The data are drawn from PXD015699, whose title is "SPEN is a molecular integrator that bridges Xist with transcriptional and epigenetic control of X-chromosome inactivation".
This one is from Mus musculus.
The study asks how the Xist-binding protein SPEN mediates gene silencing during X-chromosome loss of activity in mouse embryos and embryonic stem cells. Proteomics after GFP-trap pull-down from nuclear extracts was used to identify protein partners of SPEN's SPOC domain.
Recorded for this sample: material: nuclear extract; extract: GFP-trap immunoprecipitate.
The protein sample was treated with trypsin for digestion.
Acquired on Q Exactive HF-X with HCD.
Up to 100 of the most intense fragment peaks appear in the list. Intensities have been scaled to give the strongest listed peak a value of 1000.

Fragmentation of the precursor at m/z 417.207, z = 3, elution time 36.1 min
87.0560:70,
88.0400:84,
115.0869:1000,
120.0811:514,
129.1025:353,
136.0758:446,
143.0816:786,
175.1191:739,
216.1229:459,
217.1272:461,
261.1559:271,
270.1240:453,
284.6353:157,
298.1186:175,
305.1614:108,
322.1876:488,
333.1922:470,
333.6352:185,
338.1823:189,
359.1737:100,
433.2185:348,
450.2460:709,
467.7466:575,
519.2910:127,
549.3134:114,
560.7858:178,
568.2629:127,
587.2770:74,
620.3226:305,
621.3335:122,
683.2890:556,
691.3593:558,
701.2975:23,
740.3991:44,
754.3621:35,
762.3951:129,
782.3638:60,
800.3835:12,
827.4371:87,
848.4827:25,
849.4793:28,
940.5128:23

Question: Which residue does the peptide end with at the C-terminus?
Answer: The residue is arginine (R).

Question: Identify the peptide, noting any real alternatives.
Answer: EWNRDVQFR (prob. 99%)

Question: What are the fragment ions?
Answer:
175.1191  y1 +R
322.1876  y2 +F
450.2460  y3 +Q
549.3134  y4 +V
467.7466  y7^2 +NRD
560.7858  y8^2 +W
701.2975  b5
305.1614  y2-17
433.2185  y3-17
298.1186  b2-18
568.2629  b4-18
284.6353  b4-18^2
683.2890  b5-18
782.3638  b6-18
87.0560  immonium N
88.0400  immonium D
120.0811  immonium F

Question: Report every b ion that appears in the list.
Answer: b5.

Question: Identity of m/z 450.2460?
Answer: m/z 450.2460 is assigned as y3, that is, the last 3 residues (QFR), charge 1+.